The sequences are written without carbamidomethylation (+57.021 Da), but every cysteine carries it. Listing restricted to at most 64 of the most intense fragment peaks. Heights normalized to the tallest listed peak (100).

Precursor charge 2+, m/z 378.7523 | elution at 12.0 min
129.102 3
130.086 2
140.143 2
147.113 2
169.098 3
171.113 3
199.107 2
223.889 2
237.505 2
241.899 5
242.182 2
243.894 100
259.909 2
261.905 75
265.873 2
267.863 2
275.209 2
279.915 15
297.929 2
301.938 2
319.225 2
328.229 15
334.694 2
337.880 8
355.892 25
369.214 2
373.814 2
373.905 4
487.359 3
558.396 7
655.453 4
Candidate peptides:
- TPAVIKK (fairly confident, 90%)
Monoisotopic mass: 755.4905 Da; Precursor error: -0.6 ppm; Explained intensity: 15%; Cleavages seen: 6 of 6; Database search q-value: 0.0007; Order taken from the database: none
Peak identities: y1-H2O+ at 129.102; y1-NH3+ at 130.086; y1+ at 147.113; a2+ at 171.113; b2+ at 199.107; y2+ at 275.209; y6++ at 328.229; b4+ at 369.214; y4+ at 487.359; y5+ at 558.396; y6+ at 655.453

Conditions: Proteolysis was carried out with trypsin. Spectra were recorded on LTQ Orbitrap Elite using HCD fragmentation.